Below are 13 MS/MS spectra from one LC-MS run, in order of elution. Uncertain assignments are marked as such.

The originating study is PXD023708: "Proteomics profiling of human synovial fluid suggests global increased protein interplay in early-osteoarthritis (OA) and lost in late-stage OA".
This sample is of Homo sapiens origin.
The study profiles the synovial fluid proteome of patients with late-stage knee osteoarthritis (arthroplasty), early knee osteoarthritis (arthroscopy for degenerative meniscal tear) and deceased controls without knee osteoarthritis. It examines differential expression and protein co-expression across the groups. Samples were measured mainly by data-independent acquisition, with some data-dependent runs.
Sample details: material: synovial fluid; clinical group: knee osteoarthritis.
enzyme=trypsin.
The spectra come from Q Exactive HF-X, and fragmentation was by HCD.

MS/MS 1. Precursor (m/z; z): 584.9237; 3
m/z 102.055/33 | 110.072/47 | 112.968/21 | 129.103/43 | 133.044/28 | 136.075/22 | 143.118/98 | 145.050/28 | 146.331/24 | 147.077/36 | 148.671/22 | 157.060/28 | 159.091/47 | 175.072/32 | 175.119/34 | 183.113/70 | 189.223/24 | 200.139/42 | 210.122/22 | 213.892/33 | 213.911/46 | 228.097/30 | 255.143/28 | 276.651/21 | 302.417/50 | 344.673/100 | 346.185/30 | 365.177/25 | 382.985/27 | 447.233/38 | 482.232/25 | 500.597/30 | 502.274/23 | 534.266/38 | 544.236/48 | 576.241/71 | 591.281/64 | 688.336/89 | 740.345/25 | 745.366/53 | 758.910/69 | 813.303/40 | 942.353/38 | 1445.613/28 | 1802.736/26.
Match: SSAGSWNSGSSGPGSTGNR
Probability: 99%
Close rivals: n/a
Calculated monoisotopic mass: 1751.7459 Da; Matched intensity: 38%; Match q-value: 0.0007; Source protein: Fibrinogen alpha chain (FGA, P02671); Protein's organism: Homo sapiens
Identified fragments: 147.077 is a2 | 157.060 is b2-H2O | 159.091 is W immonium | 175.072 is b2 | 175.119 is y1 | 228.097 is b3-H2O | 344.673 is y7^2+ | 346.185 is y3 | 447.233 is y4 | 534.266 is y5 | 576.241 is b6 | 591.281 is y6 | 688.336 is y7 | 745.366 is y8

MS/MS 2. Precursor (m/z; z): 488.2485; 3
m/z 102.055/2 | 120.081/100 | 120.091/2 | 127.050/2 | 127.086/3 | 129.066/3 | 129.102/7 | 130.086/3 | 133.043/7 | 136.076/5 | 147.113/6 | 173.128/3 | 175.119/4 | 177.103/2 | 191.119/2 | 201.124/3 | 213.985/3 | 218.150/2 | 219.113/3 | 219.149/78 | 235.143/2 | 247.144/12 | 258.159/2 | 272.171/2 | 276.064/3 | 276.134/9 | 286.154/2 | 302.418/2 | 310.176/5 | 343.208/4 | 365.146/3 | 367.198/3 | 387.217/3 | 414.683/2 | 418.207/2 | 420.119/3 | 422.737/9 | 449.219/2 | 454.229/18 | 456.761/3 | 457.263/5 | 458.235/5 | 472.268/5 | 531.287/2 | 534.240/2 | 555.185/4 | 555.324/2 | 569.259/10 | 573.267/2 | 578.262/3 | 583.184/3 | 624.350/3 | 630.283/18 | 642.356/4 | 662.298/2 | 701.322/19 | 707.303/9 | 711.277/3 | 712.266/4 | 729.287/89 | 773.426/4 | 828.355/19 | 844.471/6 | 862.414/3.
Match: GSEM(+15.99)VVAGK(+57.02)LQDR
Probability: 35%
Close rivals: anything else (65%)
Identified fragments: 102.055 is E immonium | 127.050 is b2-H2O | 175.119 is y1 | 387.217 is y6^2+ | 418.207 is y3 | 422.737 is y7^2+ | 472.268 is y8^2+ | 531.287 is y4 | 773.426 is y6 | 844.471 is y7

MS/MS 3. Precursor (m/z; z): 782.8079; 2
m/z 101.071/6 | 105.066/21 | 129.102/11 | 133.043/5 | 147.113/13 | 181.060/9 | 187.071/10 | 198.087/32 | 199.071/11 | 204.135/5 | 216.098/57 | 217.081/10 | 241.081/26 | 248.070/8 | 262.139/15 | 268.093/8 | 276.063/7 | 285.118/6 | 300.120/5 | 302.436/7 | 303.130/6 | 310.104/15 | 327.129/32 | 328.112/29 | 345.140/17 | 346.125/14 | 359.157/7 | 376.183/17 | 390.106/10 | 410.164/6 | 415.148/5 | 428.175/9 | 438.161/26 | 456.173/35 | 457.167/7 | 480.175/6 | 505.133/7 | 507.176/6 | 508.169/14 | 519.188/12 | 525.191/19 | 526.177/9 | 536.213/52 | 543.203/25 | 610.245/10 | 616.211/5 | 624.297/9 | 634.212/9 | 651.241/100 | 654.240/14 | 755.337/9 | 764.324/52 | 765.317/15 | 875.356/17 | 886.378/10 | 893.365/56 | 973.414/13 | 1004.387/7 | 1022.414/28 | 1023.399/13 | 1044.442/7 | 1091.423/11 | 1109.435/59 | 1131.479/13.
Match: GESC(+57.02)SASMMYQEGK
Probability: 90%
Close rivals: n/a
Calculated monoisotopic mass: 1563.6004 Da; Matched intensity: 10%; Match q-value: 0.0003; Source protein: Antithrombin-III (SERPINC1, P01008); Protein's organism: Homo sapiens
Identified fragments: 101.071 is Q immonium | 129.102 is y1-H2O | 133.043 is C(cam) immonium | 147.113 is y1 | 187.071 is b2 | 204.135 is y2 | 624.297 is y5 | 755.337 is y6 | 886.378 is y7 | 973.414 is y8 | 1044.442 is y9 | 1131.479 is y10

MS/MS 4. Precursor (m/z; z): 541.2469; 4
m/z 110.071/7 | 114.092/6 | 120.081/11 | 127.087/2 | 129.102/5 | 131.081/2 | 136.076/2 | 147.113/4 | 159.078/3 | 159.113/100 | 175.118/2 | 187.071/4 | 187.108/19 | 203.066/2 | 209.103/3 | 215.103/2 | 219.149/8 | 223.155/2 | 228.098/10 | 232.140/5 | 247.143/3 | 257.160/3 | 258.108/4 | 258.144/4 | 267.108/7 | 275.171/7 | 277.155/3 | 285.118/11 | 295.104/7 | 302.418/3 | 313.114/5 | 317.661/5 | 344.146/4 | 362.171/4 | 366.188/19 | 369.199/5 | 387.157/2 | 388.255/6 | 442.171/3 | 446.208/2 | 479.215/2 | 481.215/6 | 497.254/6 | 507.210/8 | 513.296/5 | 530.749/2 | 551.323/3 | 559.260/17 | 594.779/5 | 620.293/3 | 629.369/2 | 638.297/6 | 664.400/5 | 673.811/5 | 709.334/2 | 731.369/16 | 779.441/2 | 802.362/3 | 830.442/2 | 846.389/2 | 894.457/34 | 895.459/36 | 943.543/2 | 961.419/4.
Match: GD(-18.01)GTFVDAAASAGVDDPHQHGR
Probability: 55%
Close rivals: GDGT(-18.01)FVDAAASAGVDDPHQHGR (30%); anything else (15%)
Same sequence; the site is what is uncertain.
Source protein: Cartilage acidic protein 1 (CRTAC1, Q9NQ79); Protein's organism: Homo sapiens
Identified fragments for the first candidate: 110.071 is H immonium | 120.081 is F immonium | 175.118 is y1 | 232.140 is y2 | 258.108 is int(DAA) | 285.118 is a4 | 295.104 is b4-H2O | 313.114 is b4 | 317.661 is y5^2+ | 362.171 is int(FVD) | 366.188 is y6^2+ | 369.199 is y3 | 442.171 is b5-H2O | 481.215 is y8^2+ | 497.254 is y4 | 530.749 is y9^2+ | 594.779 is y11^2+ | 638.297 is y12^2+ | 673.811 is y13^2+ | 709.334 is y14^2+ | 731.369 is y6 | 802.362 is y16^2+ | 846.389 is y7 | 961.419 is y8

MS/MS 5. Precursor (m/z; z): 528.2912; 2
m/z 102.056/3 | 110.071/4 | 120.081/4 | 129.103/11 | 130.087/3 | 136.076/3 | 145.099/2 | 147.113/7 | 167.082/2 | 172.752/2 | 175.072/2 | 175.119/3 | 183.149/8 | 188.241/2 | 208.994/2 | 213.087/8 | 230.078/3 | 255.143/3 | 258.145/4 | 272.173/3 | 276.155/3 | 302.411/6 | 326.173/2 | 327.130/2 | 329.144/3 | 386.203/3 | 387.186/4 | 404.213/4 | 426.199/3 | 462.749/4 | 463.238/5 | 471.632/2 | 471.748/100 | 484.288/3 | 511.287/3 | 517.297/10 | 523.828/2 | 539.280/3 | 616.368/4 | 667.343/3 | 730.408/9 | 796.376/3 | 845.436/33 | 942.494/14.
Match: LPN(+0.98)NVLQEK
Probability: 99%
Close rivals: n/a
Calculated monoisotopic mass: 1054.5659 Da; Matched intensity: 84%; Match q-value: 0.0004; Source protein: Afamin (AFM, P43652); Protein's organism: Homo sapiens
Identified fragments: 102.056 is E immonium | 129.103 is y1-H2O | 130.087 is y1-NH3 | 147.113 is y1 | 183.149 is a2 | 213.087 is int(PN(+0.98)) | 230.078 is int(N(+0.98)N) | 258.145 is y2-H2O | 276.155 is y2 | 326.173 is b3 | 327.130 is int(PN(+0.98)N) | 329.144 is int(N(+0.98)NV) | 386.203 is y3-H2O | 387.186 is y3-NH3 | 404.213 is y3 | 426.199 is int(PN(+0.98)NV) | 462.749 is y8-H2O^2+ | 463.238 is y8-NH3^2+ | 471.748 is y8^2+ | 511.287 is a5 | 517.297 is y4 | 539.280 is b5 | 616.368 is y5 | 667.343 is int(PN(+0.98)NVLQ) | 730.408 is y6 | 845.436 is y7 | 942.494 is y8

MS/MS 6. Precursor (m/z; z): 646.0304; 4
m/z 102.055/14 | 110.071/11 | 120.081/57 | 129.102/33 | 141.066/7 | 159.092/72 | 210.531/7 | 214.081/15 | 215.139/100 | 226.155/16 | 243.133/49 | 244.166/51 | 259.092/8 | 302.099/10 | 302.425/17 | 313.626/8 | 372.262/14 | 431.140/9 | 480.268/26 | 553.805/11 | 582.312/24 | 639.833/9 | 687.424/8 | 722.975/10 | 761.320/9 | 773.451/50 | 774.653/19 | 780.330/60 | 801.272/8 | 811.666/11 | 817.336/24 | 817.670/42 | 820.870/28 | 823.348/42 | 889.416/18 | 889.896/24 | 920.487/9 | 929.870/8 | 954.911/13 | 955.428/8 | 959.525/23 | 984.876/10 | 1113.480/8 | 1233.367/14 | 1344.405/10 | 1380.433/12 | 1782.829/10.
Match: IEGDEEMHC(+57.02)SDDGFWSK(+57.02)EKPK
Probability: 60%
Close rivals: IEGDEEMHC(+57.02)SDDGFWSKEK(+57.02)PK (5%); IEGDEEMHC(+57.02)SDDGFWSKE(+57.02)KPK (5%); anything else (30%)
Same sequence; the site is what is uncertain.
Identified fragments for the first candidate: 102.055 is E immonium | 110.071 is H immonium | 120.081 is F immonium | 129.102 is y1-H2O | 159.092 is W immonium | 215.139 is a2 | 226.155 is y2-H2O | 243.133 is b2 | 244.166 is y2 | 259.092 is int(EE) | 302.099 is int(EGD) | 372.262 is y3 | 431.140 is int(EGDE) | 480.268 is y7^2+ | 553.805 is y8^2+ | 582.312 is y9^2+ | 639.833 is y10^2+ | 722.975 is y17^3+ | 761.320 is y18^3+ | 773.451 is y6 | 780.330 is y19^3+ | 820.870 is y13^2+ | 823.348 is y20^3+ | 889.416 is y14^2+ | 954.911 is y15^2+ | 959.525 is y7

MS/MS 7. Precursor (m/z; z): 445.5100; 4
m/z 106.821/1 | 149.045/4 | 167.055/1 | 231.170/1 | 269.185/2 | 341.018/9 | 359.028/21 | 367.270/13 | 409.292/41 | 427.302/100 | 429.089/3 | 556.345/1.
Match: AGKPKDPTFIPAPIQAK
Probability: 30%
Close rivals: anything else (70%)
Identified fragments: 556.345 is y5

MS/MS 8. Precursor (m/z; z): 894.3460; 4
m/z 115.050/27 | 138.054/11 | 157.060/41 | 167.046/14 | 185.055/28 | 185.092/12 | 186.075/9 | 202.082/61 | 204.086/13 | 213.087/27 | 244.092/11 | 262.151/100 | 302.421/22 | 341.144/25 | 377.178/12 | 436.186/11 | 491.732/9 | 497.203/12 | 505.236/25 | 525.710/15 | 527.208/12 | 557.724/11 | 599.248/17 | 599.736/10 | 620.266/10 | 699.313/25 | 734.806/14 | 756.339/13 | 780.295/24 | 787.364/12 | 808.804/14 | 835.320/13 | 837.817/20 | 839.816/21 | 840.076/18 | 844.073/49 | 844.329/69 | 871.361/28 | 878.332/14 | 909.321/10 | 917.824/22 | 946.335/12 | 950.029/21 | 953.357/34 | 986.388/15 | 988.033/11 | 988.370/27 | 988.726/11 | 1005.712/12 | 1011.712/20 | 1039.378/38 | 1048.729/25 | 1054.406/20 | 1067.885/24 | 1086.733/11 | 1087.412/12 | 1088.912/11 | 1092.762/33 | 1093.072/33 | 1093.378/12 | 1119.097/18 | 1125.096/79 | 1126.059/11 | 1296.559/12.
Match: no peptide assigned

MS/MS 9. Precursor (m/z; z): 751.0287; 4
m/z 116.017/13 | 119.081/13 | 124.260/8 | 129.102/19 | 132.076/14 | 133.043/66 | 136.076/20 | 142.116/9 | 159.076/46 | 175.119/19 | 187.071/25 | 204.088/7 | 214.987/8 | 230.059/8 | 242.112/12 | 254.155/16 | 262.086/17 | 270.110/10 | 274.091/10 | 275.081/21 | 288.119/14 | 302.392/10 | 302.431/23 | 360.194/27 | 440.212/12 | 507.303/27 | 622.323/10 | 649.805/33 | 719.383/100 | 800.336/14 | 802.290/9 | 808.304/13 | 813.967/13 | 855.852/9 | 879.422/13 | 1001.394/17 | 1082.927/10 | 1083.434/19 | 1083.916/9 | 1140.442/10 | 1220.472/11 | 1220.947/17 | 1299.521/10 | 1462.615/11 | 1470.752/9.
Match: DATC(+57.02)NC(+57.02)DYNC(+57.02)QHYMEC(+57.02)C(+57.02)PDFK(+57.02)R
Probability: 75%
Close rivals: anything else (25%)
Identified fragments: 133.043 is C(cam) immonium | 136.076 is Y immonium | 159.076 is a2 | 175.119 is y1 | 187.071 is b2 | 254.155 is y3^2+ | 262.086 is int(TC(+57.02)) | 270.110 is b3-H2O | 275.081 is int(C(+57.02)N) | 288.119 is b3 | 360.194 is y5^2+ | 440.212 is y6^2+ | 507.303 is y3 | 622.323 is y4 | 719.383 is y5 | 800.336 is y11^2+ | 813.967 is y17^3+ | 855.852 is y12-NH3^2+ | 879.422 is y6 | 1001.394 is y14^2+ | 1082.927 is y15^2+ | 1083.434 is y15^2+ isotope | 1140.442 is y16^2+ | 1220.472 is y17^2+ | 1299.521 is y9 | 1462.615 is y10

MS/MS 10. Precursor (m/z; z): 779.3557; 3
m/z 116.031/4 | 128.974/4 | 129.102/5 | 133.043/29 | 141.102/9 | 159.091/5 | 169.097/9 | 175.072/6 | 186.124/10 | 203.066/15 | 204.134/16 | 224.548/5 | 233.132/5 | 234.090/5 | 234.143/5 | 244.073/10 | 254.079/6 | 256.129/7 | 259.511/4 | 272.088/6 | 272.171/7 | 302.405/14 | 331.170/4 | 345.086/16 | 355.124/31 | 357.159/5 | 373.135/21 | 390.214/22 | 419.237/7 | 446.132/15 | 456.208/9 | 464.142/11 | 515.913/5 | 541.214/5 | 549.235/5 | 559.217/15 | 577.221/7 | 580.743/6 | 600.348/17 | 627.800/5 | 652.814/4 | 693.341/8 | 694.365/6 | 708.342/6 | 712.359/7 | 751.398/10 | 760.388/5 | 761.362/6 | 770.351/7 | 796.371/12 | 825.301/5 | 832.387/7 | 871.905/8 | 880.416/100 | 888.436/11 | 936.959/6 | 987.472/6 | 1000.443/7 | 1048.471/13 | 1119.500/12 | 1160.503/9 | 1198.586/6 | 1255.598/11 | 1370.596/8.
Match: DSC(+57.02)TLPASAEK(+57.02)AC(+57.02)GAC(+57.02)PLWGK
Probability: 75%
Close rivals: anything else (25%)
Identified fragments: 129.102 is y1-H2O | 133.043 is C(cam) immonium | 141.102 is int(PA-CO) | 159.091 is W immonium | 169.097 is int(PA) | 175.072 is a2 | 186.124 is y2-H2O | 203.066 is b2 | 204.134 is y2 | 256.129 is int(PAS) | 345.086 is b3-H2O | 390.214 is y3 | 446.132 is b4-H2O | 456.208 is int(PASAE) | 464.142 is b4 | 549.235 is a5 | 559.217 is b5-H2O | 577.221 is b5 | 600.348 is y5 | 652.814 is y11^2+ | 708.342 is y12-H2O^2+ | 760.388 is y6 | 796.371 is y14^2+ | 871.905 is y16-NH3^2+ | 880.416 is y16^2+ | 888.436 is y8 | 936.959 is y17^2+ | 987.472 is y18^2+ | 1048.471 is y9 | 1119.500 is y10

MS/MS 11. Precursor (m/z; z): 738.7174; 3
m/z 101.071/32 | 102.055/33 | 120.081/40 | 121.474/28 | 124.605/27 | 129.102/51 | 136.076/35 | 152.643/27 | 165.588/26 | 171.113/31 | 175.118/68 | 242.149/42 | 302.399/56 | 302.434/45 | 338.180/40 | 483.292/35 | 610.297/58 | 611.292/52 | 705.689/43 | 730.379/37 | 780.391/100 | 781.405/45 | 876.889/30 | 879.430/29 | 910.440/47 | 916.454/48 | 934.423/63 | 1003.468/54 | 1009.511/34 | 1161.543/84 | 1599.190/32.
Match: IQQLLEQTVSASDADQQALR
Probability: 90%
Close rivals: n/a
Calculated monoisotopic mass: 2213.1288 Da; Matched intensity: 31%; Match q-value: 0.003; Source protein: Inter-alpha-trypsin inhibitor heavy chain H4 (ITIH4, Q14624); Protein's organism: Homo sapiens
Identified fragments: 101.071 is Q immonium | 102.055 is E immonium | 175.118 is y1 | 242.149 is b2 | 483.292 is b4 | 730.379 is y6 | 916.454 is y8 | 1003.468 is y9 | 1161.543 is y11

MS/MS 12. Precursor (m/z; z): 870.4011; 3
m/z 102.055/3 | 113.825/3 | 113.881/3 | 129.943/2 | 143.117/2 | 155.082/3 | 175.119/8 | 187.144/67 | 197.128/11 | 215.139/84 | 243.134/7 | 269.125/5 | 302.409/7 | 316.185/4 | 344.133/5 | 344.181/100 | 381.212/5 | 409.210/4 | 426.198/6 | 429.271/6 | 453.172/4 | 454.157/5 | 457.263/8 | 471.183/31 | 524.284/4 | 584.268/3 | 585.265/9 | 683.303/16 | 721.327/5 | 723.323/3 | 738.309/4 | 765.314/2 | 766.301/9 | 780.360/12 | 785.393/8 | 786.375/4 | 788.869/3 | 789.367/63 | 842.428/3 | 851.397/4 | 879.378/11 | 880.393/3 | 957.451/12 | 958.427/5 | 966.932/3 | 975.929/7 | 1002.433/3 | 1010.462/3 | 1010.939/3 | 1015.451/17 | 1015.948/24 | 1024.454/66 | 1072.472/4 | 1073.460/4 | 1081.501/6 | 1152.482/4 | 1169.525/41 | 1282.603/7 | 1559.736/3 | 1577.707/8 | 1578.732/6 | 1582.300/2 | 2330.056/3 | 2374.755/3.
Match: none found

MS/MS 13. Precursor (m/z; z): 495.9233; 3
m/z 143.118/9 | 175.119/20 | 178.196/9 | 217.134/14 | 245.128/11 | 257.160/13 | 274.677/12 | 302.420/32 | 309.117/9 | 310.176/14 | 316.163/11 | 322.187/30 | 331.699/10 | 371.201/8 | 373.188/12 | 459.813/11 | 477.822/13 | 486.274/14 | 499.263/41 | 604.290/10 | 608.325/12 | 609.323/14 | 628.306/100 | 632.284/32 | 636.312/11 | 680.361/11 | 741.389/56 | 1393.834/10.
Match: VC(+57.02)PFAGILEN(-17.03)GAVR
Probability: 35%
Close rivals: anything else (65%)
Identified fragments: 175.119 is y1 | 217.134 is int(PF-CO) | 245.128 is int(PF) | 257.160 is y2-NH3 | 371.201 is y7^2+ | 373.188 is int(PFAG) | 486.274 is int(PFAGI) | 499.263 is y5 | 604.290 is a6 | 628.306 is y6 | 632.284 is b6 | 741.389 is y7